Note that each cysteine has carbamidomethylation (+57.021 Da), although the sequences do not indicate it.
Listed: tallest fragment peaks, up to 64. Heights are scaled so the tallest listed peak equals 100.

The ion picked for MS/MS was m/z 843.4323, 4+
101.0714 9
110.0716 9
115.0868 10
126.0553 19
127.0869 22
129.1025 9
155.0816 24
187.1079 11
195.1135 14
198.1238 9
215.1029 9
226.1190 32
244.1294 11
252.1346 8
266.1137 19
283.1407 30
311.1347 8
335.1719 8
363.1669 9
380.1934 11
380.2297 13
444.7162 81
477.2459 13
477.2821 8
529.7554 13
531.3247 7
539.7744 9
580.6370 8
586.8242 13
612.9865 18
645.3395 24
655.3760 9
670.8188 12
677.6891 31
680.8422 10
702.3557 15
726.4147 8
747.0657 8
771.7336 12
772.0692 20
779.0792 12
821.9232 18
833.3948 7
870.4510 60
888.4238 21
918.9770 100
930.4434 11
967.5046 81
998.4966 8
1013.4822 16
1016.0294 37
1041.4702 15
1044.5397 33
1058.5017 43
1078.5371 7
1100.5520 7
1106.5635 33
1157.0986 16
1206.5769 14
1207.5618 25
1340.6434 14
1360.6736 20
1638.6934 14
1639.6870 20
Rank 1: PQGPPPQGGNQPQGPPPPPGKPQGPPQQGGNRPQ
Posterior probability: 0.90
Mods: none | Monoisotopic mass: 3369.6715 Da | Precursor error: +8.5 ppm | Share of listed intensity explained: 67% | Bonds covered: 16 of 33 | Protein: Basic salivary proline-rich protein 1 (PRB1, P04280) | Position in protein: 219-252
Interpreted peaks:
244.1294	y2
1078.5371	y10
539.7744	y10++
1360.6736	y13
680.8422	y13++
821.9232	y16++
870.4510	y17++
580.6370	y17+++
918.9770	y18++
612.9865	y18+++
967.5046	y19++
645.3395	y19+++
1016.0294	y20++
677.6891	y20+++
1044.5397	y21++
1157.0986	y23++
771.7336	y23+++
226.1190	b2
283.1407	b3
380.1934	b4
477.2459	b5
702.3557	b7
930.4434	b10
1058.5017	b11
1340.6434	b14
266.1137	b3-NH3
363.1669	b4-NH3
1041.4702	b11-NH3
198.1238	a2
127.0869	internal GP-CO
155.0816	internal GP
195.1135	internal PP
252.1346	internal GPP
380.2297	internal PPGK
477.2821	internal PPPGK
101.0714	imm. Q
772.0692	y23+++ isotope

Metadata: The sample material stems from Homo sapiens. Recorded for this sample: material: stimulated saliva; extract: LysC and trypsin digest; method: nano-LC C18 reversed phase, Q Exactive HF, top12 DDA HCD. Fragmentation was done with HCD.